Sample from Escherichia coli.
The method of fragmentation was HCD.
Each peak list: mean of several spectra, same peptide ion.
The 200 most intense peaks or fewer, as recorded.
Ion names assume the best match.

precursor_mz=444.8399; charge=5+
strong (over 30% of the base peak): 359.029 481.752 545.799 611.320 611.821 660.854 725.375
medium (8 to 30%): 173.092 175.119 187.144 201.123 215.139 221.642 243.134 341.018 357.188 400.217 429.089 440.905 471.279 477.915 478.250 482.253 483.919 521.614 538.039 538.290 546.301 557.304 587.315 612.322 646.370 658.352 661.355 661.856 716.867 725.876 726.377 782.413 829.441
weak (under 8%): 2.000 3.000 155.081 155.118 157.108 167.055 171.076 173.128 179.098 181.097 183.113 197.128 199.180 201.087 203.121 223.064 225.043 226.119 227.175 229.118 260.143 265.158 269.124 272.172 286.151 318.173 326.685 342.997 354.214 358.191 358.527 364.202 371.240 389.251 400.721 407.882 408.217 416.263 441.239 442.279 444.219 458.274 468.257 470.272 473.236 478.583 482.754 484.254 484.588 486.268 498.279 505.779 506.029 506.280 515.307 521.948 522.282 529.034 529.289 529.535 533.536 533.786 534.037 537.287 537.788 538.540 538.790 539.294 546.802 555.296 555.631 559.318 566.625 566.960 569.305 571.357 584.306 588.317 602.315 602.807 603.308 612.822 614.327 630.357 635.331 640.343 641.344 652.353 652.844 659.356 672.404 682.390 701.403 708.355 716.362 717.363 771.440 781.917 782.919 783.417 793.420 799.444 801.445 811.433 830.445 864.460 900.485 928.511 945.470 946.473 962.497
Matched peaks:
157.108  y1-H2O+
173.092  a2+
173.128  int(LS-CO)
175.119  y1+
179.098  b3++
183.113  int(LS-H2O)
187.144  int(TL-CO)
197.128  int(TL-H2O)
201.087  b2+
201.123  int(LS)
215.139  int(TL)
229.118  int(EV)
243.134  int(LE)
260.143  int(MK)
272.172  y2+
286.151  int(ER)
318.173  y5-NH3++
326.685  y5++
357.188  b3+
358.191  b3+ iso1
364.202  y8+++
400.217  y6++
400.721  y6++ iso1
407.882  y9+++
408.217  y9+++ iso1
440.905  y10+++
441.239  y10+++ iso1
442.279  a4+
458.274  int(RLST)
470.272  b4+
473.236  y7-NH3++
478.250  int(HSRP)
481.752  y7++
482.253  y7++ iso1
482.754  y7++ iso2
483.919  y11+++
484.254  y11+++ iso1
484.588  y11+++ iso2
486.268  int(ERLS)
498.279  y4-NH3+
515.307  y4+
521.614  y12+++
521.948  y12+++ iso1
522.282  int(VMKY)
537.287  y8-NH3++
537.788  y8-NH3++ iso1
545.799  y8++
546.301  y8++ iso1
546.802  y8++ iso2
555.296  y13+++
555.631  y13+++ iso1
557.304  b5+
584.306  y14+++
602.315  y9-H2O++
602.807  y9-NH3++
603.308  y9-NH3++ iso1
611.320  y9++
611.821  y9++ iso1
612.322  y9++ iso2
612.822  y9++ iso3
630.357  a6+
635.331  y5-NH3+
640.343  b6-H2O+
641.344  b6-H2O+ iso1
658.352  b6+
659.356  b6+ iso1
660.854  y10++
661.355  y10++ iso1
661.856  y10++ iso2
716.362  y11-H2O++
716.867  y11-NH3++
717.363  y11-NH3++ iso1
725.375  y11++
725.876  y11++ iso1
726.377  y11++ iso2
771.440  b7+
781.917  y12++
782.413  y6-NH3+
783.417  y6-NH3+ iso1
900.485  b8+
945.470  y7-NH3+
946.473  y7-NH3+ iso1
962.497  y7+
Candidates:
1. AERLSTLEVMKYFHSRPR (0.99)
PTMs: none
Formula: C98H158N30O27S
Theoretical neutral mass: 2219.1633 Da
Protein's organism: Escherichia coli
Residues whose order the peaks leave open: A1-E2, S15-R16